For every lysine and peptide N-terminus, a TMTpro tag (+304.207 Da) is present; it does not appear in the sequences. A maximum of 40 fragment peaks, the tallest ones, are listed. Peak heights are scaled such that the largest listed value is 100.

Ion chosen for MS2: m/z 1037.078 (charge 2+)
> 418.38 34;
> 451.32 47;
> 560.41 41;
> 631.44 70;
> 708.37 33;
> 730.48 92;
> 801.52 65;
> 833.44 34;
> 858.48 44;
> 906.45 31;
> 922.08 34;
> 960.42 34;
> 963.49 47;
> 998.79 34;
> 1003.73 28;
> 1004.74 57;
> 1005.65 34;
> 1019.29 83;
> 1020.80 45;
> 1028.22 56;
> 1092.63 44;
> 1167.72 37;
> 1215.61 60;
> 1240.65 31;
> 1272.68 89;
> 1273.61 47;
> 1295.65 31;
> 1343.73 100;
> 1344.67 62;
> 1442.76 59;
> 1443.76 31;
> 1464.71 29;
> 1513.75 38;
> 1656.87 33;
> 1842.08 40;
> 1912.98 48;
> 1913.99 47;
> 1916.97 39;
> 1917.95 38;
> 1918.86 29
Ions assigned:
m/z 1343.73: y15
m/z 730.48: b5
m/z 1272.68: y14
m/z 631.44: b4
m/z 801.52: b6
m/z 1344.67: y15 isotope
m/z 1215.61: y13
m/z 1442.76: y16
m/z 1004.74: y10
m/z 1028.22: precursor-H2O^2
m/z 1273.61: y14 isotope
m/z 858.48: b7
m/z 560.41: b3
m/z 1842.08: b18
m/z 1513.75: y17
m/z 418.38: b1
m/z 1005.65: y10 isotope
m/z 1443.76: y16 isotope
Best match: LAAAVAGPGGLSGSTLVDGR 90%
PTMs: only the fixed ones
Chemical formula: C83[13C]7H154N24[15N]2O29
Calculated monoisotopic mass: 2072.1551 Da
Intensity explained: 54%
Cleavages seen: 8 of 19
Source protein: Ubiquitin carboxyl-terminal hydrolase 24 (USP24, Q9UPU5)
Residues: 682-701
Organism: Homo sapiens
Neutral mass: 2072.141 Da
Order not fixed by the main ion series: P8-G10, L11-D18, G19-R20

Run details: In terms of species, the sample is from Homo sapiens. Digestion: trypsin. The measurements used Orbitrap Fusion Lumos as the mass spectrometer and CID for fragmentation. Fragments were measured at unit resolution, so match them within 0.5 m/z.